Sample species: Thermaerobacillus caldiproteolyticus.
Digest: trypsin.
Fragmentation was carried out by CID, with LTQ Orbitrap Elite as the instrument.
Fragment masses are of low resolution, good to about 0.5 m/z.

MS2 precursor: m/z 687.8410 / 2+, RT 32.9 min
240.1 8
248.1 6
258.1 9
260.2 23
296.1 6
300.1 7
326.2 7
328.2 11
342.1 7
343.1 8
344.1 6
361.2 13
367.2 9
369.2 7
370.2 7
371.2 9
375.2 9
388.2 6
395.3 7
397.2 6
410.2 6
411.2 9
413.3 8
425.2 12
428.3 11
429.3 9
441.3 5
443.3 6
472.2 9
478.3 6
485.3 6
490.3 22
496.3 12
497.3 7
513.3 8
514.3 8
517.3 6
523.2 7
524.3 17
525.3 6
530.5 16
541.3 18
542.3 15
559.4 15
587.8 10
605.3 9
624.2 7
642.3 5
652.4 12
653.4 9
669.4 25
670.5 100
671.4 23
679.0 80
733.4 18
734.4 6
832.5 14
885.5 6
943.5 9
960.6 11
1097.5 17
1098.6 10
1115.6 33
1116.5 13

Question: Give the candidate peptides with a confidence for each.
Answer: EADVQVKDDDLK (very strong, 99%)

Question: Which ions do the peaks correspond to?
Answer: 260.2 [y2], 367.2 [y6++], 375.2 [y3], 397.2 [b4-H2O], 443.3 [b8++], 490.3 [y4], 530.5 [y9++], 587.8 [y10++], 605.3 [y5], 642.3 [b6], 679.0 [parent-H2O++], 733.4 [y6], 734.4 [y6 13C], 832.5 [y7], 885.5 [b8], 943.5 [y8-NH3], 960.6 [y8], 1097.5 [b10-H2O], 1098.6 [b10-H2O 13C], 1115.6 [b10], 1116.5 [b10 13C]

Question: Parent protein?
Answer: Foldase protein PrsA (prsA, A0A7V9Z672), residues 261 to 272.

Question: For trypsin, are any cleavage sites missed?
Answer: missed=1; after K7.

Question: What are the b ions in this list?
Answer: b6, b8 and b10.